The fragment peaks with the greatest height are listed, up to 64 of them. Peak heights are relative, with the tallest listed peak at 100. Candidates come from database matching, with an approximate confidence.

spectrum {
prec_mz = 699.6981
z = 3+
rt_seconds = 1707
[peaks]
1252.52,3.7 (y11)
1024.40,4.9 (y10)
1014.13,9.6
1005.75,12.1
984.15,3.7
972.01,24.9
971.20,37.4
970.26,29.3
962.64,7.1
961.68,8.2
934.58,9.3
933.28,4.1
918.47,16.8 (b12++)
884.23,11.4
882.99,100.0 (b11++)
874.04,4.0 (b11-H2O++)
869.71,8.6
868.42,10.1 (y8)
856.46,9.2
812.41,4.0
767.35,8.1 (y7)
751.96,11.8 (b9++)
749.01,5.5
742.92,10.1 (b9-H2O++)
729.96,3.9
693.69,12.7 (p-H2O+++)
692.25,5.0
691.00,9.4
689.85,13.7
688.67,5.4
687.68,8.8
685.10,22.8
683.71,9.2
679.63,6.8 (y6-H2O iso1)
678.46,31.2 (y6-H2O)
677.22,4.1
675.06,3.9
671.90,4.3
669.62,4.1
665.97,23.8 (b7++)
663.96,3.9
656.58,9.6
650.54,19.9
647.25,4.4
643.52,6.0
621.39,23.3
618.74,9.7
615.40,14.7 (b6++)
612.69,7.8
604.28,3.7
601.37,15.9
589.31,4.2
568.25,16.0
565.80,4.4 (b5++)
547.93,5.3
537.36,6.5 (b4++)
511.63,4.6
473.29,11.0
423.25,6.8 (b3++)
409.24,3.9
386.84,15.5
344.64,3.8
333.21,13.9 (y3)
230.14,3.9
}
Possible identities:
1. [+229.1629]-EK[+229.1629]EC[+125.0477]GVTATFDASR (99%)
Mass error: +5.3 ppm
Matched intensity: 39%
Protein: Protein numb homolog (Numb, Q9QZS3)
Location: 173-186
Taxon: Mus musculus
Precursor neutral mass: 2096.072 Da
Order not shown by the fragments: E1-E3, A8-T9, F10-D11, S13-R14

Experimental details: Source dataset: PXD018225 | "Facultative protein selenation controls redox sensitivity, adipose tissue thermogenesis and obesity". Organism: Mus musculus. Digestion was done with trypsin. Fragmentation by CID; spectra measured on LTQ Orbitrap Velos. Expect fragment mass errors of up to 0.5 m/z.